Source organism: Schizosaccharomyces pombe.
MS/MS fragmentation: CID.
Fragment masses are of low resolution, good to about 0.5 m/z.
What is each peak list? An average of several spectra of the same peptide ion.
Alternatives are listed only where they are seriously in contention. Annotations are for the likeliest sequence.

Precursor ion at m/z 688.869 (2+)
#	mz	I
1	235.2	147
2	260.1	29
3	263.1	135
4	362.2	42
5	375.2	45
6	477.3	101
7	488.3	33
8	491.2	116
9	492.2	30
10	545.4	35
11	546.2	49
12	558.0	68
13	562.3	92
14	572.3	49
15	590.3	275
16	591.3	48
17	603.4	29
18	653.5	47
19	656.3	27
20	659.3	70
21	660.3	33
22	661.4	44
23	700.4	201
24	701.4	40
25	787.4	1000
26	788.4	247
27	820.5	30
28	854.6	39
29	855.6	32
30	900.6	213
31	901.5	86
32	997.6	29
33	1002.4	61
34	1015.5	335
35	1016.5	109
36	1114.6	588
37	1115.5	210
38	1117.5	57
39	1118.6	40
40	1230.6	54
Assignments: a2 at 235.2, y2 at 260.1, b2 at 263.1, b3 at 362.2, y3 at 375.2, b4 at 477.3, y4 at 488.3, y10++ at 558.0, a5 at 562.3, b5-H2O at 572.3, b5 at 590.3, b5 13C at 591.3, y5 at 603.4, b6-H2O at 659.3, b6-H2O 13C at 660.3, y6 at 700.4, y6 13C at 701.4, y7 at 787.4, y7 13C at 788.4, y8 at 900.6, y8 13C at 901.5, y9-H2O at 997.6, b9 at 1002.4, y9 at 1015.5, y9 13C at 1016.5, y10 at 1114.6, y10 13C at 1115.5, b10 at 1117.5, b10 13C at 1118.6, b11 at 1230.6
Candidates:
1. YVVDISPDIDIK: 99%
Calculated monoisotopic mass: 1375.7235 Da | Cleavages seen: 10 of 11 | Order not shown by the fragments: Y1-V2